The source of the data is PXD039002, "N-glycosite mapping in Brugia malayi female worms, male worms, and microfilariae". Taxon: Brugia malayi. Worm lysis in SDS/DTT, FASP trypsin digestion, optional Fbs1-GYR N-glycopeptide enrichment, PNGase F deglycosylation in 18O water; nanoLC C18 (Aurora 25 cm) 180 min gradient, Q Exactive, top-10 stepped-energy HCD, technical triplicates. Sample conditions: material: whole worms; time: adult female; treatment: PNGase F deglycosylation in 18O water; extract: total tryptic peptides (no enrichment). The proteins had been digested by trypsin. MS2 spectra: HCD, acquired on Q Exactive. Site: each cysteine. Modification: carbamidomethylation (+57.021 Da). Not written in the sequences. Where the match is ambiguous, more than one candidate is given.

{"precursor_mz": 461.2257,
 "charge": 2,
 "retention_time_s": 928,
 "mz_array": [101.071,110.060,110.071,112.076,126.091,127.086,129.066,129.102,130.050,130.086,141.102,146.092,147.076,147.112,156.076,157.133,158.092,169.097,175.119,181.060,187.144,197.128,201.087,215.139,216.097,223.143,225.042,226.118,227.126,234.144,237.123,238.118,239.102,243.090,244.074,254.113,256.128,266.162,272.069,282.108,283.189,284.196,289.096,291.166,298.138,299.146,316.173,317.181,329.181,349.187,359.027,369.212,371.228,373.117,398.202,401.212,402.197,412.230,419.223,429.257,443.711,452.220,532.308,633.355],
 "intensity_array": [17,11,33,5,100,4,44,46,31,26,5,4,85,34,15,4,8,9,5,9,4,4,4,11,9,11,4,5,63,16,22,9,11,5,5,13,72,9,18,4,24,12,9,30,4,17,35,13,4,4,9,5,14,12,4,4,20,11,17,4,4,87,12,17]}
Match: QCTLQGSK
Confidence: 0.99
Could also be: none
Modifications: only the fixed ones; Chemical formula: C36H64N12O14S; Matched intensity: 33%; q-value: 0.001; Observed mass: 920.437 Da; Stretches of unproven order: Q1-C2
Marked peaks: 452.220 [parent-H2O^2+], 129.102 [y(1)-H2O], 147.112 [y(1)], 291.166 [y(3)], 130.086 [y(1)-NH3], 402.197 [y(4)-NH3], 272.069 [b(2)-NH3], 419.223 [y(4)], 101.071 [a(1)], 633.355 [y(6)], 234.144 [y(2)], 317.181 [y(6)^2+], 373.117 [b(3)-NH3], 532.308 [y(5)], 289.096 [b(2)], 401.212 [y(4)-H2O]